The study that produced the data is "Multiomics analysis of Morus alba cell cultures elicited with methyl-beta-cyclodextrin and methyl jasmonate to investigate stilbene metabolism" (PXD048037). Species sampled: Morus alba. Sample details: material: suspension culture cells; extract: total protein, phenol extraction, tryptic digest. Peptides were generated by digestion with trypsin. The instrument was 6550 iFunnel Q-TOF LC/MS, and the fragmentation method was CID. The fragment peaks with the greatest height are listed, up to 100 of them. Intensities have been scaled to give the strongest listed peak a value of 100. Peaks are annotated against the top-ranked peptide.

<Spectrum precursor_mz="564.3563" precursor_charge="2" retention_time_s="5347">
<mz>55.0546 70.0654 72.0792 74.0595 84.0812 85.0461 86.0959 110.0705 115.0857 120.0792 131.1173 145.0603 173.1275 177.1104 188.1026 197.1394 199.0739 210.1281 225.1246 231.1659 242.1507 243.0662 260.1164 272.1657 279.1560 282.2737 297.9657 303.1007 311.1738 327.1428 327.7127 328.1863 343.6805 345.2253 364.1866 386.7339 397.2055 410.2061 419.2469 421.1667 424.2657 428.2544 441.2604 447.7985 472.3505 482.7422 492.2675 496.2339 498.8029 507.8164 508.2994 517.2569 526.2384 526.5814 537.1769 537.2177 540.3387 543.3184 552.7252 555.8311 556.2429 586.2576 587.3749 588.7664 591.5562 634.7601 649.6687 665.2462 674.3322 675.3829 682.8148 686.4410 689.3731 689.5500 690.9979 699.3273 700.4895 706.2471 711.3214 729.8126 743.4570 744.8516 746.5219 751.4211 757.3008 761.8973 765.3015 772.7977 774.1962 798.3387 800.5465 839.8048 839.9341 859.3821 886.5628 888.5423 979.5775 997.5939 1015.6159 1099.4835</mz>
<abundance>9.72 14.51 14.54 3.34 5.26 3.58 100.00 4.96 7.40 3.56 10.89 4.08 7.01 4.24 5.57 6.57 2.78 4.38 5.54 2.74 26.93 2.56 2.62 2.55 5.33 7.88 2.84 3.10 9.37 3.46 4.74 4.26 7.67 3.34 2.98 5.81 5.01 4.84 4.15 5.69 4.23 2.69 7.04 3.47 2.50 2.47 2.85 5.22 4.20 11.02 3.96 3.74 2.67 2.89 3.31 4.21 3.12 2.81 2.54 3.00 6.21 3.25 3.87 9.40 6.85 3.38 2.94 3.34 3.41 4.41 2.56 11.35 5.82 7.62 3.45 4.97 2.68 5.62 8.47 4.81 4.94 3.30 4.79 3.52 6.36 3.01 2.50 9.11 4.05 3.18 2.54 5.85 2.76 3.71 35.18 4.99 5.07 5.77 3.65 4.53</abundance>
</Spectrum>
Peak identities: 72.0792 -> immonium V | 84.0812 -> immonium K-NH3 | 86.0959 -> immonium L/I | 225.1246 -> b(2)-NH3 | 242.1507 -> b(2) | 311.1738 -> b(3)-H2O | 328.1863 -> LVD internal | 428.2544 -> QSLV internal | 472.3505 -> y(4) | 498.8029 -> y(9)-H2O 2+ | 507.8164 -> y(9) 2+ | 587.3749 -> y(5) | 686.4410 -> y(6) | 886.5628 -> y(8) | 997.5939 -> y(9)-NH3
Sequences that fit:
- IQSLVDLLVK - confident
PTMs: none
Molecular formula: C52H94N12O15
Intensity explained: 38%
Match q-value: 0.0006
Protein match: Tether containing UBX domain for GLUT4 (L484_017661, W9S8K7)
Residues whose order the peaks leave open: S3-L4, L7-K10